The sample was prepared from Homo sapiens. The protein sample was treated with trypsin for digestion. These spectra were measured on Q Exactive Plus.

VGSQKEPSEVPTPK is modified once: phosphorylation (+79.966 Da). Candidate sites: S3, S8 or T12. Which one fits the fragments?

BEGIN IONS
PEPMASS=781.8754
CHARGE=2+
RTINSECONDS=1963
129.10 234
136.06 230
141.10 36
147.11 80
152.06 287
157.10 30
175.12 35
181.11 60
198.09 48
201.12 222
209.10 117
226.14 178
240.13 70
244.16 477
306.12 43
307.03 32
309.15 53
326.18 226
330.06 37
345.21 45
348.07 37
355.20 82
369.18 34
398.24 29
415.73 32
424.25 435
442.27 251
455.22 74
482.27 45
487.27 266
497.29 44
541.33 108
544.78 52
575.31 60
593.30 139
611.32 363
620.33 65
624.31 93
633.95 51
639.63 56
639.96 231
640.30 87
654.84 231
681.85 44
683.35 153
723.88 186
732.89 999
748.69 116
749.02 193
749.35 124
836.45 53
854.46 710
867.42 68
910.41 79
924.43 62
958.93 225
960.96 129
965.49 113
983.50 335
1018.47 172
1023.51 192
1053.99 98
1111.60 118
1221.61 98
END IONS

VGS[+79.9663]QKEPSEVPTPK, with S3 as the site. Ion evidence (y_8 at 854.46, y_9 at 983.50 and y_10 at 1111.60) fits S3, not S8. Fits S3, not T12: y_4 at 442.27, y_8 at 854.46 and y_9 at 983.50.

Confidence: 0.99
Peak assignments:
732.89 → prec-H3PO4²⁺
854.46 → y_8
244.16 → y_2
424.25 → y_4-H2O
611.32 → b_6-H3PO4
983.50 → y_9
442.27 → y_4
129.10 → a_2
654.84 → y_12-H3PO4²⁺
1023.51 → b_10-H3PO4
683.35 → y_13-H3PO4²⁺
1111.60 → y_10
965.49 → y_9-H2O
541.33 → y_5
1221.61 → b_12-H3PO4
355.20 → int KEP
147.11 → y_1
620.33 → y_11²⁺
924.43 → b_9-H3PO4
836.45 → y_8-H2O
482.27 → b_5-H3PO4
345.21 → y_3
157.10 → b_2